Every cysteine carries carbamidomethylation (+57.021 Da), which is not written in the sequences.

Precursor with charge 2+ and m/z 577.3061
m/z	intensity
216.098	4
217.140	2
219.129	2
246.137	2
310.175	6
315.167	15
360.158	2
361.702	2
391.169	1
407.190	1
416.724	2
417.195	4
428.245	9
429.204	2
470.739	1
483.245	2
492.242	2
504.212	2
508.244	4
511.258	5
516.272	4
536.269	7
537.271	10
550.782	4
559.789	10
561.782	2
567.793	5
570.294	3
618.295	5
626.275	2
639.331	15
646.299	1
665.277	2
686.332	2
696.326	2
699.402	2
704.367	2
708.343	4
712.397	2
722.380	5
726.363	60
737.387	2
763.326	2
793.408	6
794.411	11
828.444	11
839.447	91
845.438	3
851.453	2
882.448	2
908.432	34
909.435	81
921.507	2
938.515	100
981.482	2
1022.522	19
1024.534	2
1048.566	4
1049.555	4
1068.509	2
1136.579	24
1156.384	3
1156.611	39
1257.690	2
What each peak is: {"y2 +YK": 310.18, "y4 +K(hib)D": 639.33, "y5 +S": 726.36, "y6 +L": 839.45, "y7 +V": 938.52, "b2 +SQ": 216.10, "b3 +V": 315.17, "b4 +L": 428.25, "y3-H2O": 407.19, "y8-H2O": 1048.57, "y8-NH3": 1049.56, "internal-SK(hib)D": 417.20}
Hits: {"SQVLSK(hib)DYK": "highly likely, 90%"}
Mods: hydroxyisobutyrylation on K6; Calculated mass: 1152.6027 Da; Precursor mass error: -4.3 ppm; Explained intensity: 47%; Backbone bonds with an ion: 5 of 8; Source protein: Phosphatidylinositol transfer protein alpha isoform (Pitpna, P53810); Protein's organism: Mus musculus; Precursor neutral mass: 1152.598 Da; Order not shown by the fragments: S1-Q2, K6-D7, Y8-K9

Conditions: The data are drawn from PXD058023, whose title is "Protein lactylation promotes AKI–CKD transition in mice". This sample is of Mus musculus origin. Conditions of this sample: material: kidney. The digest was prepared with trypsin. MS/MS acquired on timsTOF Pro. Fragments with a clear isotope pattern were recalculated as singly charged ions.